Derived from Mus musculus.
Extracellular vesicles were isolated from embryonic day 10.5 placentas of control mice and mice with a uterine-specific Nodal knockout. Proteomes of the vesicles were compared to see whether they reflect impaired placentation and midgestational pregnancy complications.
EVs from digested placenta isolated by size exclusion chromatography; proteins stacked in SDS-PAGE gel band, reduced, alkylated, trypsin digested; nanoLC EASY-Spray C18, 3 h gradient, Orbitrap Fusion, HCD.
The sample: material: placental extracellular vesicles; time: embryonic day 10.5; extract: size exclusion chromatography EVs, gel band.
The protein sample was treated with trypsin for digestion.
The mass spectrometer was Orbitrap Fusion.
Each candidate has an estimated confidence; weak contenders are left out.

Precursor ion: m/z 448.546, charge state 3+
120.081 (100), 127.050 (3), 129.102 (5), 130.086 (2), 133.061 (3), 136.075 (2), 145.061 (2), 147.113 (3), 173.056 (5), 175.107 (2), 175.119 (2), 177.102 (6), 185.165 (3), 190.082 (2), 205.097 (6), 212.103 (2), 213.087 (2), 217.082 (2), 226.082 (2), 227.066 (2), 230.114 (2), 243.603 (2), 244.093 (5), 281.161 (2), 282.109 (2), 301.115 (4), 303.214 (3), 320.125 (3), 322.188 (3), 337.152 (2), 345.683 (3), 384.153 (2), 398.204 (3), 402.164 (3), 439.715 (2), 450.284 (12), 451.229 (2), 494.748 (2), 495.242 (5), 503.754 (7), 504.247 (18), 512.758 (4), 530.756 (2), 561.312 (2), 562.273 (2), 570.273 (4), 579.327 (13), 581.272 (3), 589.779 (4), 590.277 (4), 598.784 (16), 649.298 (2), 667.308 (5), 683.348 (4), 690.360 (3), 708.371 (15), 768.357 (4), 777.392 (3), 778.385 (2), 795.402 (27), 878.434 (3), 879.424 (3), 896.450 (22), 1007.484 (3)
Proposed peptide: FGDQTSEEFRK
Certainty: confident
Modifications: none
Chemical formula: C58H86N16O21
Calculated monoisotopic mass: 1342.6153 Da
Bonds covered: 10 of 10
Source protein: Cathepsin J (Ctsj, Q9R014)
Protein's organism: Mus musculus
Order not shown by the fragments: none
Ions assigned:
147.11,y(1)
303.21,y(2)
450.28,y(3)
579.33,y(4)
708.37,y(5)
795.40,y(6)
398.20,y(6) 2+
896.45,y(7)
512.76,y(8) 2+
570.27,y(9) 2+
598.78,y(10) 2+
205.10,b(2)
320.13,b(3)
129.10,y(1)-H2O
130.09,y(1)-NH3
561.31,y(4)-H2O
281.16,y(4)-H2O 2+
690.36,y(5)-H2O
345.68,y(5)-H2O 2+
777.39,y(6)-H2O
878.43,y(7)-H2O
879.42,y(7)-NH3
1007.48,y(8)-NH3
503.75,y(8)-H2O 2+
504.25,y(8)-NH3 2+
589.78,y(10)-H2O 2+
177.10,a(2)
145.06,int(GD-CO)
173.06,int(GD)
212.10,int(QT-H2O)
217.08,int(SE)
230.11,int(QT)
244.09,int(DQ)
301.12,int(GDQ)
402.16,int(GDQT)
120.08,imm. F
590.28,y(10)-H2O 2+ isotope
778.39,y(6)-H2O isotope